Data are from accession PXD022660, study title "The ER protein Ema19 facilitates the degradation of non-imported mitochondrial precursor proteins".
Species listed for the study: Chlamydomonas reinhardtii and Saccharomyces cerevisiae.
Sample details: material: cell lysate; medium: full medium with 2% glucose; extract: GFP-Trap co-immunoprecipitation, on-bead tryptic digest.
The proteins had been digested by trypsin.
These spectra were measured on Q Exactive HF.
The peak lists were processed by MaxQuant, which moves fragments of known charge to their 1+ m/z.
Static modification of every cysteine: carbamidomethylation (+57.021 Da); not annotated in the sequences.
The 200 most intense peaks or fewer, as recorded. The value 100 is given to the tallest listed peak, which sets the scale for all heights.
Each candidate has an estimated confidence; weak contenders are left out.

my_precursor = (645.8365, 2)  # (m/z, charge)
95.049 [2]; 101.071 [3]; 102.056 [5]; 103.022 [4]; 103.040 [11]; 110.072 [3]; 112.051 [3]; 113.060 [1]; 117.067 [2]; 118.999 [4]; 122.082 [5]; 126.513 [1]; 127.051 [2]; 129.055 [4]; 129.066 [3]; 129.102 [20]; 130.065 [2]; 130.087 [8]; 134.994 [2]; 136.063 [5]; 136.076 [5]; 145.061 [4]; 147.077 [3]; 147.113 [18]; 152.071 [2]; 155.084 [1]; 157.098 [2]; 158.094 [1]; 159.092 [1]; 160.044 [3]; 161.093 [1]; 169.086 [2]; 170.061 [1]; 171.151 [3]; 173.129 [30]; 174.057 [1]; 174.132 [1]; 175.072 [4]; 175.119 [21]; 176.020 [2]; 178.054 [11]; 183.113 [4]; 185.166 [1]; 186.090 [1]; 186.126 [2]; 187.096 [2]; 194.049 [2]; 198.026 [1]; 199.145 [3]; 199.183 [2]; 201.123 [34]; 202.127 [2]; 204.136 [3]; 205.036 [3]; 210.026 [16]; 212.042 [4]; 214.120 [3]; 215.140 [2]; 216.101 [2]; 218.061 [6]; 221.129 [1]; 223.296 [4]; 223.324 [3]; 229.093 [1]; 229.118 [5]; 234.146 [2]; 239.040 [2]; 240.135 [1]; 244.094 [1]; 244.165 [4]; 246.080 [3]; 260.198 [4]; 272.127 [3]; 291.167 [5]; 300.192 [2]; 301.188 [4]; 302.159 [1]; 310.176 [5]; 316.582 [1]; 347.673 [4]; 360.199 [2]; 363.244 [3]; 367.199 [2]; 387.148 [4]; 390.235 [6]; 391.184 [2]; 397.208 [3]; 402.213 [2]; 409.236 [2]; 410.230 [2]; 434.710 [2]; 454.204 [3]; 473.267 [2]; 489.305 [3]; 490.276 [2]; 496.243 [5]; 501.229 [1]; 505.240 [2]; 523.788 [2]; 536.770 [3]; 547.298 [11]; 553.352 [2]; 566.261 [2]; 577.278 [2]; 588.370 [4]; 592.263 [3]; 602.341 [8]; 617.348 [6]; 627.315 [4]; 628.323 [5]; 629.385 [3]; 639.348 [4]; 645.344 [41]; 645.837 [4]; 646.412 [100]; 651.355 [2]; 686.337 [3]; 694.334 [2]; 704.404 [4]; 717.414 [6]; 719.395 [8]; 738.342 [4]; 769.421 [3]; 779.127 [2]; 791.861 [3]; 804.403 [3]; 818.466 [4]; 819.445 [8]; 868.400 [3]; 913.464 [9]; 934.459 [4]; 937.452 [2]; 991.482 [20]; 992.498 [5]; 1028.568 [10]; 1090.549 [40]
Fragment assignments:
| m/z | ion |
|---|---|
| 158.094 | y1-17 |
| 173.129 | a2 |
| 174.132 | a2 13C |
| 175.119 | y1 |
| 183.113 | b2-18 |
| 201.123 | b2 |
| 202.127 | b2 13C |
| 272.127 | internal-VGD |
| 300.192 | b3 |
| 387.148 | internal-VGDD |
| 496.243 | y9^2 |
| 536.770 | y10-18^2 |
| 645.837 | precursor^2 |
| 704.404 | y6 |
| 934.459 | y8 |
| 991.482 | y9 |
| 1090.549 | y10 |
Call: SIVGDDNSTVKR
Certainty: firm, 99%
Modified residues: none; Formula: C52H91N17O21; Error: +0.7 ppm; Explained intensity: 24%; Protein match: tRNA-dihydrouridine(47) synthase [NAD(P)(+)] (DUS3, Q06053); Residues: 9-20